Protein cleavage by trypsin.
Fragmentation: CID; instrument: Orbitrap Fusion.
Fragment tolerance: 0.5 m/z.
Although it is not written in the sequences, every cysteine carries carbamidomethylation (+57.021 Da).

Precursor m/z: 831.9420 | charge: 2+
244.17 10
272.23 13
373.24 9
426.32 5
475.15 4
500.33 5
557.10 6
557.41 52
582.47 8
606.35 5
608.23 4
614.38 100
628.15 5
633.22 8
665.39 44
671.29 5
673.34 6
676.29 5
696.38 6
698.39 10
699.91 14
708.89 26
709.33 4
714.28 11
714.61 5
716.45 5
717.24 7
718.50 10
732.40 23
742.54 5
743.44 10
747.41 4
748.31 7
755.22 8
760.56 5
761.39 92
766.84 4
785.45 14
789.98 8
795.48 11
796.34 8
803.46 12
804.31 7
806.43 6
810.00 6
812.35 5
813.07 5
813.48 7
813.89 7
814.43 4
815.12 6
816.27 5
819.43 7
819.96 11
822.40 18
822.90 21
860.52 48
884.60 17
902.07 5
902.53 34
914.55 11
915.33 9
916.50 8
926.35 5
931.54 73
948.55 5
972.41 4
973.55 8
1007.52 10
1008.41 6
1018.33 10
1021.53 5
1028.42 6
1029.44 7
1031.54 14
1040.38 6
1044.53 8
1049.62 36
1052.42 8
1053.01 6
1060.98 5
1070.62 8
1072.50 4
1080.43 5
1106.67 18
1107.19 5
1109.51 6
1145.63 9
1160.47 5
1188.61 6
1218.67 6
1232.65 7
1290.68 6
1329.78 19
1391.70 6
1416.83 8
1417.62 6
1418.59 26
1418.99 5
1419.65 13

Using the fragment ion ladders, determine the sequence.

Converting the precursor at m/z 831.9420 (2+) to neutral mass gives 1661.869 Da.

From a start of water plus a proton (19.018), the y ions read from the C-terminal end:
y2 272.23: +253.21 = possibly P + R (order not shown)
y3 373.24: +101.01 = T
y5 557.41: +184.17 = possibly A + L/I, or P + S (order not shown)
y6 614.38: +56.97 = G
y7 761.39: +147.01 = F
y8 860.52: +99.13 = V
y9 931.54: +71.02 = A
y10 1044.53: +112.99 = L/I
y11 1145.63: +101.10 = T
y12 1232.65: +87.02 = S
y13 1329.78: +97.13 = P
y14 1416.83: +87.05 = S
Mass difference, last y ion to MH+: 246.05 = possibly D + M, or F + V, or M(+15.99) + V (order not shown)

b series, N-terminal end first, starting from the mass of a proton (1.007):
b(n) 732.40: +731.39 = a stretch of undetermined residues
b(n) 803.46: +71.06 = A
b(n) 902.53: +99.07 = V
b(n) 1049.62: +147.09 = F
b(n) 1106.67: +57.05 = G
b(n) 1290.68: +184.01 = possibly A + L/I, or P + S (order not shown)
b(n) 1391.70: +101.02 = T
From: last b ion; to: whole peptide (MH+ - H2O); difference: 253.17 = possibly P + R (order not shown)

What the steps support is (246.05 Da)SPSTLAVFG(184.01 Da)T(253.21 Da); they leave the rest open. Each L may be isoleucine.

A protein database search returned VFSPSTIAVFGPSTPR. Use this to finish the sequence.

VF weighs 246.137, for the gap of 246.05.
PS weighs 184.085, for the gap of 184.01.
PR weighs 253.154, for the gap of 253.21.
Calculated mass 1661.878 Da; observed 1661.869 Da.

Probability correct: 99%
Marked peaks:
272.23	y_2
373.24	y_3
500.33	b_5-18
557.41	y_5
614.38	y_6
665.39	y_13^2
699.91	y_14-18^2
708.89	y_14^2
732.40	b_7
743.44	y_7-18
761.39	y_7
785.45	b_8-18
803.46	b_8
804.31	b_8+i
822.90	prec-18^2
860.52	y_8
884.60	b_9-18
902.53	b_9
914.55	y_9-17
931.54	y_9
1031.54	b_10-18
1044.53	y_10
1049.62	b_10
1106.67	b_11
1145.63	y_11
1232.65	y_12
1290.68	b_13
1329.78	y_13
1391.70	b_14
1416.83	y_14